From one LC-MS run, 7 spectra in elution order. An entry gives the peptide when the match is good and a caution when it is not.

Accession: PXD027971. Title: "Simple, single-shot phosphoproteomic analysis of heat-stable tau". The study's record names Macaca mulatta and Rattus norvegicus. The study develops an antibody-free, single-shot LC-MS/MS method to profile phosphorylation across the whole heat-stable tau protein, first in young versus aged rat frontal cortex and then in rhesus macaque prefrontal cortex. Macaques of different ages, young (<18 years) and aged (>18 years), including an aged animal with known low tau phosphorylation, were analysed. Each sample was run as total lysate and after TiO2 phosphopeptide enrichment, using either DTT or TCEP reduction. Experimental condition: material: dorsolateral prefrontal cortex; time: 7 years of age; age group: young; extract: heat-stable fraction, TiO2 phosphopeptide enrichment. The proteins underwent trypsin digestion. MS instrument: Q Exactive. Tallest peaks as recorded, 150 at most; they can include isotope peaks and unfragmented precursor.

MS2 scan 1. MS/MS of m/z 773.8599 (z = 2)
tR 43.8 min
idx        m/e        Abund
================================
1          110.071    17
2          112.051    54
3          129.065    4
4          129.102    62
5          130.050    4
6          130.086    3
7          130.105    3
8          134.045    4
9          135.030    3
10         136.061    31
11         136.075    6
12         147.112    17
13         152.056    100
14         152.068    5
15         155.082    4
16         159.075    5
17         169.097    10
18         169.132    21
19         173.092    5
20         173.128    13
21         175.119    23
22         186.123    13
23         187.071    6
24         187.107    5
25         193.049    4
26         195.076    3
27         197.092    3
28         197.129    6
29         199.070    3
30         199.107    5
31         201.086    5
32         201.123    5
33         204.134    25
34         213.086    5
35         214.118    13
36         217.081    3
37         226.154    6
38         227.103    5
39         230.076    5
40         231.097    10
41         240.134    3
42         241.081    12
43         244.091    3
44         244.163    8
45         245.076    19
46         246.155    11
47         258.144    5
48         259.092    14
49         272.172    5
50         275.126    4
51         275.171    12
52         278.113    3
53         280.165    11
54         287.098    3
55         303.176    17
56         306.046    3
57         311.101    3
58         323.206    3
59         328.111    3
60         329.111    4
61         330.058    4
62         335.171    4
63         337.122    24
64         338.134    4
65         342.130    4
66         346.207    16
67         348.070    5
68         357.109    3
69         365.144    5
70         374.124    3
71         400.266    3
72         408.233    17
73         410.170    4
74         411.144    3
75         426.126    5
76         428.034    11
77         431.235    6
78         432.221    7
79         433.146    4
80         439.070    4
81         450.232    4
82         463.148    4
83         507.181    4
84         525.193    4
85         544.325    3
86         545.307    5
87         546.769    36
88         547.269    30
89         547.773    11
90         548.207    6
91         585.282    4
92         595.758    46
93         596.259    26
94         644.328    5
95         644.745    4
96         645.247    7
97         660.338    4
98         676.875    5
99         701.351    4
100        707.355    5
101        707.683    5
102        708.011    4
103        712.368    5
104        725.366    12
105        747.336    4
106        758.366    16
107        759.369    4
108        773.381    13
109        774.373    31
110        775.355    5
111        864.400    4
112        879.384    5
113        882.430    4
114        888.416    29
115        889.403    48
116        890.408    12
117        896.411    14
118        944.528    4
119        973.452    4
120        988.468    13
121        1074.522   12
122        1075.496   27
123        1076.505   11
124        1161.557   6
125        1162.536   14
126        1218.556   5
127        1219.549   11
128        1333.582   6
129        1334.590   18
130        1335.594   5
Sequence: VNNGSSVDNDIQ[Deamidated]QR, probability 95%
Fragment assignments:
- y1, 175.119
- a2, 186.123
- b2-NH3, 197.092
- b2, 214.118
- y2, 303.176
- y3, 432.221
- y4, 545.307
- y5, 660.338
- y7, 889.403
- y7 13C, 890.408
- y8, 988.468
- y9, 1075.496
- y9 13C, 1076.505
- y10, 1162.536
- y11, 1219.549
- y12, 1333.582

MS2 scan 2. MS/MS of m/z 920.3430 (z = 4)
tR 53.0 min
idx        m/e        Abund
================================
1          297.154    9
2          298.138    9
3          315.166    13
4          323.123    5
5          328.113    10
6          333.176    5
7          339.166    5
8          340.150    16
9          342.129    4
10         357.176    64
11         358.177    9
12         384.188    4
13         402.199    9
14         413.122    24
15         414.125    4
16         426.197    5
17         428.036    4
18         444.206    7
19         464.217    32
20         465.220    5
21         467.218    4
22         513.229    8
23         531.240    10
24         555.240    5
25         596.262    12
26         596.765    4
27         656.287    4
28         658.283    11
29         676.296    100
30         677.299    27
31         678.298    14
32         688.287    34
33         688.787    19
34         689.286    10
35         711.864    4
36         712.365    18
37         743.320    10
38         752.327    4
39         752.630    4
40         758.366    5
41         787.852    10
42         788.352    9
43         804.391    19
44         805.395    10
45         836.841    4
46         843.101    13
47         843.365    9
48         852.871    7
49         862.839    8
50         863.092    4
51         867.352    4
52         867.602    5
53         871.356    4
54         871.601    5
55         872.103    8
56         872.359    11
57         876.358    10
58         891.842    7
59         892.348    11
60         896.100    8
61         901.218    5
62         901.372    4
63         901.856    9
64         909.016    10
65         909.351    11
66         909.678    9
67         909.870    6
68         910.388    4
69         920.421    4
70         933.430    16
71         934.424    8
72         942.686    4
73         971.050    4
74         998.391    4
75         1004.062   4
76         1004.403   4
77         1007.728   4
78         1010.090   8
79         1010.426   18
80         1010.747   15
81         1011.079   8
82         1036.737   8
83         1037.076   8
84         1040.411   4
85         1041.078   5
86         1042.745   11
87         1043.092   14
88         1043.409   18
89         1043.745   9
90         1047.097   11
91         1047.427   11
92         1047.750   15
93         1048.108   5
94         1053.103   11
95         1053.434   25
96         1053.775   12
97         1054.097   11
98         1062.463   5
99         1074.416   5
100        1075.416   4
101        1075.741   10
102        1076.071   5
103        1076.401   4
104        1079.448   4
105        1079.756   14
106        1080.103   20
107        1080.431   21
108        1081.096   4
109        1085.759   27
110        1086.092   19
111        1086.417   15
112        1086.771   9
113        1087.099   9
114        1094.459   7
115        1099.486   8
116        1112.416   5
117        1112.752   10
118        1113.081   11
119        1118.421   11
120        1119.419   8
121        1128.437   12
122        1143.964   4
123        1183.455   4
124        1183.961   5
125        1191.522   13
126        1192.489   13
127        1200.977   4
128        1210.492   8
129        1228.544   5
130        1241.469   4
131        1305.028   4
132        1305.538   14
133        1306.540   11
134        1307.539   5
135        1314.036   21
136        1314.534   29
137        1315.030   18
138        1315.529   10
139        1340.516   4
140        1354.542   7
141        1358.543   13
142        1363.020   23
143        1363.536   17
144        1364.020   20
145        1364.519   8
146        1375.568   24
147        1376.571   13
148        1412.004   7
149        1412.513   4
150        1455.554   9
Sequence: NLESEGKPEDEGS[Phospho]T[Phospho]EDEAKS[Phospho]DEEEKPDMEGK, probability 90%
Fragment assignments:
- y3-H2O, 315.166
- y3, 333.176
- b3-H2O, 339.166
- b3-NH3, 340.150
- int(PED), 342.129
- b3, 357.176
- b3 13C, 358.177
- int(SEGK), 402.199
- b4-H2O, 426.197
- b4, 444.206
- y4, 464.217
- y4 13C, 465.220
- y8++, 467.218
- b5-H2O, 555.240
- y10++, 596.262
- y10++ 13C, 596.765
- y6-H2O, 658.283
- y6, 676.296
- y6 13C, 677.299
- y6 13C2, 678.298
- y12-H3PO4++, 688.287
- y12-H3PO4++ 13C, 688.787
- y12-H3PO4++ 13C2, 689.286
- y13-H3PO4++, 752.327
- b7, 758.366
- y14-H3PO4++, 787.852
- y14-H3PO4++ 13C, 788.352
- y7, 804.391
- y7 13C, 805.395
- y14++, 836.841
- y15-H2O++, 892.348
- y15++, 901.372
- y8, 933.430
- b10, 1099.486
- y10, 1191.522
- y12-H3PO4, 1375.568
- y12-H3PO4 13C, 1376.571
- y24-H3PO4++, 1412.004
- y24-H3PO4++ 13C, 1412.513

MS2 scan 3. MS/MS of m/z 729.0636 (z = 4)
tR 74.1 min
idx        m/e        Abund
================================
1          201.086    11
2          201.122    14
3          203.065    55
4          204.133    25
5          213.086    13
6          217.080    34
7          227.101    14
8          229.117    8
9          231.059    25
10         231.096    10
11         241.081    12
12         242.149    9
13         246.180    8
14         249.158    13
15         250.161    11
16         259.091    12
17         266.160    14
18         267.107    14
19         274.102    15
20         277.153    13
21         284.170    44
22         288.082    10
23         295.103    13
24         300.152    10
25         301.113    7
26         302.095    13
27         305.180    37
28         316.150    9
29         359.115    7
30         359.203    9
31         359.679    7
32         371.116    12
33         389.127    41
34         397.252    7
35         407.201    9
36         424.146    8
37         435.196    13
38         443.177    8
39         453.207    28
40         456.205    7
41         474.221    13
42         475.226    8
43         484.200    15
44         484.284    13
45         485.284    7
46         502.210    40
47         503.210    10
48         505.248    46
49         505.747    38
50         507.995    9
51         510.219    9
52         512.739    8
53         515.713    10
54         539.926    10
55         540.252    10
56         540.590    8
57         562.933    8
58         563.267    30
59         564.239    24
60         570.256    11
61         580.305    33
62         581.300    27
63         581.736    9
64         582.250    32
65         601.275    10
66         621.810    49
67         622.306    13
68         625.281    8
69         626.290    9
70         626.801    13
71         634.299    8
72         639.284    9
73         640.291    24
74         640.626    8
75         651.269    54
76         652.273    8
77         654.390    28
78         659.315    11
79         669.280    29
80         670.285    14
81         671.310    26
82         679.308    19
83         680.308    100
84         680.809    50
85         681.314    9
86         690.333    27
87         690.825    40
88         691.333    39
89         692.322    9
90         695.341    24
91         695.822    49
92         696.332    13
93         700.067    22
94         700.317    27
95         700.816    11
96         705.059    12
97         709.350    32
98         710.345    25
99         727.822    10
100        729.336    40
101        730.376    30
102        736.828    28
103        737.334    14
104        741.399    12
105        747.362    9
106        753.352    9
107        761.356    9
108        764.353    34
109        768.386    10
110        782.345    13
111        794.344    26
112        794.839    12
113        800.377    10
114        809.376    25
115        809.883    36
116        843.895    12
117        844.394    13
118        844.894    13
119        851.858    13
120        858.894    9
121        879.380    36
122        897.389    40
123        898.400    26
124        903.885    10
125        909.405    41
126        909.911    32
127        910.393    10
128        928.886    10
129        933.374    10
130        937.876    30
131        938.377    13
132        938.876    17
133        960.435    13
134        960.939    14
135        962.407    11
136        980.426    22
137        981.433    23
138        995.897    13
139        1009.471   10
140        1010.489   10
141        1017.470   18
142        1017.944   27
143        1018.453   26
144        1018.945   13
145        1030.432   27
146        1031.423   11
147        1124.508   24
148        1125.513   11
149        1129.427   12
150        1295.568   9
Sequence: ESVHESIDT[Phospho]MSPMHKN[Deamidated]GDKEFQTGK, probability 90%
Fragment assignments:
- y2, 204.133
- b2, 217.080
- int(N[Deamidated]GD), 288.082
- y3, 305.180
- b3, 316.150
- b4-H2O, 435.196
- b4, 453.207
- y9++, 505.248
- y9++ 13C, 505.747
- y14+++, 539.926
- b5-H2O, 564.239
- y5, 580.305
- b5, 582.250
- y11++, 626.801
- b6-H2O, 651.269
- b6-H2O 13C, 652.273
- b6, 669.280
- b6 13C, 670.285
- y6-NH3, 692.322
- y12++, 695.341
- y6, 709.350
- b7-H2O, 764.353
- y14-H2O++, 800.377
- y14++, 809.376
- y14++ 13C, 809.883
- y15-H2O++, 843.895
- y15-H2O++ 13C, 844.394
- y15-H2O++ 13C2, 844.894
- b8-H2O, 879.380
- b8, 897.389
- b8 13C, 898.400
- b16-H3PO4++, 903.885
- y16-H2O++, 909.405
- y16-H2O++ 13C, 909.911
- b9-H3PO4, 980.426
- b9-H3PO4 13C, 981.433
- y10, 1124.508
- y10 13C, 1125.513

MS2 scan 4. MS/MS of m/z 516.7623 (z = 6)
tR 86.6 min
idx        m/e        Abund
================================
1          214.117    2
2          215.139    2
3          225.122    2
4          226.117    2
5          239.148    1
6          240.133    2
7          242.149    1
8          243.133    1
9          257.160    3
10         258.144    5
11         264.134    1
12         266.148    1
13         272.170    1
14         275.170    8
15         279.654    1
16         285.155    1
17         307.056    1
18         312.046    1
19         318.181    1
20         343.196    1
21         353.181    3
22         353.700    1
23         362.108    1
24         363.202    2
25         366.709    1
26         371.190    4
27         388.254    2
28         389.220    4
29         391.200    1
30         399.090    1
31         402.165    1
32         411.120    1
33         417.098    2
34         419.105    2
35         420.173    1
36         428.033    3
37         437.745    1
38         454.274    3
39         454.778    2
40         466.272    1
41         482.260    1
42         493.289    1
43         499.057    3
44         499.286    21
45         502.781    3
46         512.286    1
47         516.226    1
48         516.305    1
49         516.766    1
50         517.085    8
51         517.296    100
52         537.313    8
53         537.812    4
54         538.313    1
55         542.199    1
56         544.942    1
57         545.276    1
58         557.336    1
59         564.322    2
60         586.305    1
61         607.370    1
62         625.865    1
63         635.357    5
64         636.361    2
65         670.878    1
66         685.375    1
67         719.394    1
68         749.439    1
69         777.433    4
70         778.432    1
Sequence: AAAAARPPAPPPAPQPPS[Phospho]PTPS[Phospho]PPRPTLAR isolated at M+1, probability 65%; or AAAAARPPAPPPAPQPPSPT[Phospho]PS[Phospho]PPRPTLAR isolated at M+1, probability 20%; or something unlisted, probability 15%
These differ only in where the modification sits.
Fragment assignments (best match):
- b3, 214.117
- a4, 257.160
- int(PPA), 266.148
- b4, 285.155
- b8++, 353.700
- int(PPS[Phospho]), 362.108
- int(PPAP), 363.202
- b9++, 389.220
- y10+++, 391.200
- b10++, 437.745
- y8++, 454.274
- y8++ 13C, 454.778
- b6, 512.286
- y10-H3PO4++, 537.313
- y10-H3PO4++ 13C, 537.812
- y10-H3PO4++ 13C2, 538.313
- y5, 557.336
- y10++, 586.305
- a9, 749.439
- b9, 777.433
- b9 13C, 778.432

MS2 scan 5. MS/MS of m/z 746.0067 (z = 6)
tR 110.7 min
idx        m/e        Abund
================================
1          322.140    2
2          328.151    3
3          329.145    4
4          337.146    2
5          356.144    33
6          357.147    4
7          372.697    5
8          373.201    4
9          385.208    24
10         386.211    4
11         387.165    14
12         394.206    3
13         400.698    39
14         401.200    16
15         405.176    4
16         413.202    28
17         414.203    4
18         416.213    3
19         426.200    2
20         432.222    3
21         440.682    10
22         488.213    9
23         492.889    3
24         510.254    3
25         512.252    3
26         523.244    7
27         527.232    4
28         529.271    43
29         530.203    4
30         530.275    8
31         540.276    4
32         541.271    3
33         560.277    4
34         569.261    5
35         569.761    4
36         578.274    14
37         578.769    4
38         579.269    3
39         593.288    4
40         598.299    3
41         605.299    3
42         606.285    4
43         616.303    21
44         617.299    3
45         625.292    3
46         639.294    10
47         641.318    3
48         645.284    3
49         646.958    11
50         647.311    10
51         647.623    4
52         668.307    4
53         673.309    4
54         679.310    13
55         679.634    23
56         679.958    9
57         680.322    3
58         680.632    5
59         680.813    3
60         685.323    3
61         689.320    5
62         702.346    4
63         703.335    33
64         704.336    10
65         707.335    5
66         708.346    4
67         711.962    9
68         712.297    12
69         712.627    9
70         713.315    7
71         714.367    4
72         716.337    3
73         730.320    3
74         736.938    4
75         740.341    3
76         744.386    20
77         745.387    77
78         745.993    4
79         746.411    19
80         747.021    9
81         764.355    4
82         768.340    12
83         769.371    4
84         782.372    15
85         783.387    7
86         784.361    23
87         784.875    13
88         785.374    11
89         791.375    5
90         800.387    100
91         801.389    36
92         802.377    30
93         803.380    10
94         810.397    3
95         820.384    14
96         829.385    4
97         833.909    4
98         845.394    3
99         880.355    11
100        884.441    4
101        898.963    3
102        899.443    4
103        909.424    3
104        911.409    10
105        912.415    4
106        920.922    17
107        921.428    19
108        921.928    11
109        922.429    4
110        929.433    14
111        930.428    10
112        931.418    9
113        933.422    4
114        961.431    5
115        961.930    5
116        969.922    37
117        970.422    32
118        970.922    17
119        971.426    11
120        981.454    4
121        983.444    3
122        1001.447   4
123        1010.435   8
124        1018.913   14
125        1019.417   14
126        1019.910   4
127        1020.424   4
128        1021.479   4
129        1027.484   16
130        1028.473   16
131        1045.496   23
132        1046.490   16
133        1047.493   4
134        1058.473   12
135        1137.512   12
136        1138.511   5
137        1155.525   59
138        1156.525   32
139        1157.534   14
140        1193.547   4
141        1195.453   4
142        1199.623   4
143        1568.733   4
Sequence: EFQTGKEPQPS[Phospho]PPAQETGYSTLAQSYPSDLPEEPSSPQER isolated at M+1, probability 70%; or something unlisted, probability 30%
Fragment assignments:
- int(TGY), 322.140
- int(AQE), 329.145
- int(PEE), 356.144
- int(PEE) 13C, 357.147
- b3-H2O, 387.165
- int(PPAQ), 394.206
- y7++, 400.698
- y7++ 13C, 401.200
- b3, 405.176
- int(PSDL), 413.202
- int(PSDL) 13C, 414.203
- int(TGKE), 416.213
- int(PAQE), 426.200
- y3, 432.222
- b4-H2O, 488.213
- int(PSDLP), 510.254
- y4-NH3, 512.252
- b9++, 523.244
- y4, 529.271
- int(PS[Phospho]PPA), 530.203
- y4 13C, 530.275
- y10-H2O++, 569.261
- y10-H2O++ 13C, 569.761
- y10++, 578.274
- y5-H2O, 598.299
- b11-H3PO4++, 606.285
- y5, 616.303
- int(PSDLPE), 639.294
- y6-H2O, 685.323
- y6, 703.335
- y6 13C, 704.336
- y7-H2O, 782.372
- y14++, 784.361
- y7, 800.387
- y7 13C, 801.389
- b7-H2O, 802.377
- b7-H2O 13C, 803.380
- b7, 820.384
- y16++, 909.424
- y8-H2O, 911.409
- y8-H2O 13C, 912.415
- y8, 929.433
- b9-H2O, 1027.484
- b9-NH3, 1028.473
- b9, 1045.496
- b9 13C, 1046.490
- b9 13C2, 1047.493
- y9, 1058.473
- y10-H2O, 1137.512
- y10-H2O 13C, 1138.511
- y10, 1155.525
- y10 13C, 1156.525
- y10 13C2, 1157.534

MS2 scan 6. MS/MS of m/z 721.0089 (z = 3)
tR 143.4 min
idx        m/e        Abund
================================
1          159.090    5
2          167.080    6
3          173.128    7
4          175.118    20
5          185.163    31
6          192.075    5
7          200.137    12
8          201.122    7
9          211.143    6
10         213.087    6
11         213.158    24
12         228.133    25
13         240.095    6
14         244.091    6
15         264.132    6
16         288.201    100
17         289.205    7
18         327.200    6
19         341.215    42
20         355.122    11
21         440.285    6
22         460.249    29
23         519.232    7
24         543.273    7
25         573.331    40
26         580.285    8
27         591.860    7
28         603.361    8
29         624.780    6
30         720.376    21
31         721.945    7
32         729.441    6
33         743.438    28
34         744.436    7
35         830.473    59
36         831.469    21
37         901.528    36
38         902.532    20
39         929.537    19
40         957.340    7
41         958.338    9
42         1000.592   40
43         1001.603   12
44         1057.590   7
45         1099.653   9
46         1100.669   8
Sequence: ENEMDENLEQVSGIIGN[Deamidated]LR, probability 99%
Fragment assignments:
- y1, 175.118
- int(NL-CO), 200.137
- int(NL), 228.133
- b2, 244.091
- y2, 288.201
- y2 13C, 289.205
- int(GIIG), 341.215
- b3-H2O, 355.122
- y4, 460.249
- y5, 573.331
- y7, 743.438
- y7 13C, 744.436
- y8, 830.473
- y9, 929.537
- b8-NH3, 958.338
- y10, 1057.590

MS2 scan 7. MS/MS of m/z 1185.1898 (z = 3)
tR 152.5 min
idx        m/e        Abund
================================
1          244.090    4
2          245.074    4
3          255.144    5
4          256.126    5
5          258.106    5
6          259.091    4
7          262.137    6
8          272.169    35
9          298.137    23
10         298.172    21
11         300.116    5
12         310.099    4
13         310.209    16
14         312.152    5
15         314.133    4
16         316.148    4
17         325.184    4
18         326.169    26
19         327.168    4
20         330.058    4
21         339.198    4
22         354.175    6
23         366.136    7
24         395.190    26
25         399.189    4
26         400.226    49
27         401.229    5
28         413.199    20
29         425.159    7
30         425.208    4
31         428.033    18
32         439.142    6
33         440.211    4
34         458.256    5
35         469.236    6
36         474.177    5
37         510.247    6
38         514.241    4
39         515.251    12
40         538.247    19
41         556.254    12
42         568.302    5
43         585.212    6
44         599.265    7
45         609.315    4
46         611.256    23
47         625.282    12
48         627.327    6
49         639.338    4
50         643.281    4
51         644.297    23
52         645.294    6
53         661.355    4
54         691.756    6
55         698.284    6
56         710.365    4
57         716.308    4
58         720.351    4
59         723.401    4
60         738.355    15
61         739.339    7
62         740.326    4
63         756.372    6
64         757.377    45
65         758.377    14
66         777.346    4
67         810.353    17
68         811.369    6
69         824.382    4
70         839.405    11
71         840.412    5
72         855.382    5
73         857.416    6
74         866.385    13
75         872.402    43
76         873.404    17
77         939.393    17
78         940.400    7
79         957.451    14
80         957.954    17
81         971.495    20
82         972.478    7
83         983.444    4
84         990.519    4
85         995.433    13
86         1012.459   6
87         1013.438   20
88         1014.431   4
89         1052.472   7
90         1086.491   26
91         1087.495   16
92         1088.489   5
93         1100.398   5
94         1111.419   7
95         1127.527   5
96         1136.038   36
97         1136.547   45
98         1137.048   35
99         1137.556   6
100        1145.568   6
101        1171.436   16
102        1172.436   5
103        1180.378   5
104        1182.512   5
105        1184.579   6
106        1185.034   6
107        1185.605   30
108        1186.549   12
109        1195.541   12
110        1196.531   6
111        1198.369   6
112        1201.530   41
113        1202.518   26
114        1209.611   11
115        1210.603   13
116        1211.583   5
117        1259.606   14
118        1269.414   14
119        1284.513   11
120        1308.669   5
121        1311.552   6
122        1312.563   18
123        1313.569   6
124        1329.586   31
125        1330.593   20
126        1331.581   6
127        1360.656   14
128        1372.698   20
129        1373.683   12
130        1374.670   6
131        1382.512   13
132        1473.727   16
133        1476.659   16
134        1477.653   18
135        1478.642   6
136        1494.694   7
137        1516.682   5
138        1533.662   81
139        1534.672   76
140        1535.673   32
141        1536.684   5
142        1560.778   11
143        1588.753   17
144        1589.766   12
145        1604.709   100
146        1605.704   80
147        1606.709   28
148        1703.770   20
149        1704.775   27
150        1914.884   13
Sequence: AAQQDS[Phospho]DSDAEALGSNPLVAGFQDDVDLEDQPR, probability 60%; or AAQQDSDS[Phospho]DAEALGSNPLVAGFQDDVDLEDQPR, probability 40%
These differ only in where the modification sits.
Fragment assignments (best match):
- int(QD), 244.090
- int(ED), 245.074
- y2-NH3, 255.144
- y2, 272.169
- int(PLV), 310.209
- y5-NH3++, 314.133
- int(NPL), 325.184
- b4, 399.189
- y3, 400.226
- y3 13C, 401.229
- y4, 515.251
- y5, 644.297
- b7-H3PO4, 698.284
- y6, 757.377
- y6 13C, 758.377
- y7-NH3, 855.382
- y7, 872.402
- y7 13C, 873.404
- y17++, 957.451
- y17++ 13C, 957.954
- y9, 1086.491
- y9 13C, 1087.495
- y9 13C2, 1088.489
- b11-H3PO4, 1100.398
- b12-H3PO4, 1171.436
- b12-H3PO4 13C, 1172.436
- b11-H2O, 1180.378
- b11, 1198.369
- y10, 1201.530
- b12, 1269.414
- b13-H3PO4, 1284.513
- y11-H2O, 1311.552
- y11-NH3, 1312.563
- y11-NH3 13C, 1313.569
- y11, 1329.586
- y11 13C, 1330.593
- b13, 1382.512
- y12, 1476.659
- y12 13C, 1477.653
- y13, 1533.662
- y13 13C, 1534.672
- y13 13C2, 1535.673
- y13 13C3, 1536.684
- y14, 1604.709
- y14 13C, 1605.704
- y14 13C2, 1606.709
- y15, 1703.770
- y15 13C, 1704.775